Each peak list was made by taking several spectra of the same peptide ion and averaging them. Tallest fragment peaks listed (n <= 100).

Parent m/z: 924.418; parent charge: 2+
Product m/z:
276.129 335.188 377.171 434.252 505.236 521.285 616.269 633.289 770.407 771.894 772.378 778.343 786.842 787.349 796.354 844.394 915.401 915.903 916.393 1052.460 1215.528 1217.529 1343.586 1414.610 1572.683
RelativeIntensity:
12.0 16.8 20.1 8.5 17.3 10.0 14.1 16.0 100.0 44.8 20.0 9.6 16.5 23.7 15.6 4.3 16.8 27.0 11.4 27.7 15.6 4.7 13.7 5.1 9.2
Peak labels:
y3 335.19
y4 434.25
y5 521.29
y10 1052.46
y11 1215.53
y12 1343.59
y15 1572.68
y15++ 786.84
b2 276.13
b3 377.17
b5 505.24
b6 633.29
b7 796.35
b6-NH3 616.27
b7-H2O 778.34
parent-H2O++ 915.40
parent-NH3++ 915.90
y15++ iso1 787.35
parent-NH3++ iso1 916.39
Assignment: FQTGAQYGDETESVTSK
P(correct): 99%
Modifications: none
Backbone bonds with an ion: 8 of 16

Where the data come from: The sample under study is from Zea mays. For these spectra the fragmentation method was CID.